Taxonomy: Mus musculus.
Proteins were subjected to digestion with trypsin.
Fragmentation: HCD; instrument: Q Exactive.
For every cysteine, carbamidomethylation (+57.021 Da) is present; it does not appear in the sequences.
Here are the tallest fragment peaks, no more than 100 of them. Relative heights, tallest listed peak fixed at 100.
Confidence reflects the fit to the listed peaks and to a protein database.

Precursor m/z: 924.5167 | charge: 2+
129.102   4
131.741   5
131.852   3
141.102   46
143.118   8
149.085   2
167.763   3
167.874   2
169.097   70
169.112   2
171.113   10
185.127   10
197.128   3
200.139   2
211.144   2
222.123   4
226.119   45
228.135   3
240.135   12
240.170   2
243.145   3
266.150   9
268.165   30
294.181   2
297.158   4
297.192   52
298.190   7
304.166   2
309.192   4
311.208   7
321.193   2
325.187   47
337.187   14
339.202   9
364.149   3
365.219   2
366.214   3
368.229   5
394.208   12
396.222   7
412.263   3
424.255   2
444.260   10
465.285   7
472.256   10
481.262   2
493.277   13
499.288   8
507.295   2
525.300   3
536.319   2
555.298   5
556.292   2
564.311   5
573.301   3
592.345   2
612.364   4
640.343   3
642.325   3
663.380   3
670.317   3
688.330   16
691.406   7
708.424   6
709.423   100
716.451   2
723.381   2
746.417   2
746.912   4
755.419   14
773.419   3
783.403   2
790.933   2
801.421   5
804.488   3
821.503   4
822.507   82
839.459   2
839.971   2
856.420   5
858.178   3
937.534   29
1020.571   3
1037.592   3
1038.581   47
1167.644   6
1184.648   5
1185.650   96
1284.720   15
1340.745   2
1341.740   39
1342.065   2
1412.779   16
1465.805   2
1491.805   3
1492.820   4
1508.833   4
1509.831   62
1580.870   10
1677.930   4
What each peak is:
y1	185.127
y4	499.288
y5	612.364
y6	709.423
y7	822.507
y8	937.534
y9	1038.581
y10	1185.650
y11	1284.720
y12	1341.740
y13	1412.779
y14	1509.831
y14^2	755.419
y15	1580.870
y15^2	790.933
y16	1677.930
y16^2	839.459
b2	171.113
b3	268.165
b4	339.202
b6	507.295
b7	564.311
b8	663.380
y6-H2O	691.406
y9-H2O	1020.571
y10-H2O	1167.644
y14-H2O^2	746.417
y14-NH3^2	746.912
b4-H2O	321.193
a2	143.118
a3	240.170
a4	311.208
a7	536.319
int. AP-CO	141.102
int. AP	169.097
int. NI-CO	200.139
int. IP	211.144
int. PAG	226.119
int. NI	228.135
int. APA	240.135
int. PAP	266.150
int. APAG	297.158
int. GVF	304.166
int. PAGV	325.187
int. APAP	337.187
int. FTD	364.149
int. PAPAG	394.208
int. PAGVF	472.256
int. PAPAGV	493.277
int. PISNI	525.300
int. PAGVFT	573.301
Peptide call: VAPAPAGVFTDIPISNIR[+10.0083], 99%
PTMs: a heavy SILAC label on R18
Error: +0.4 ppm
Intensity explained: 80%
Organism: Mus musculus
Measured neutral mass: 1847.019 Da
Order not fixed by the main ion series: V1-A2, S15-I17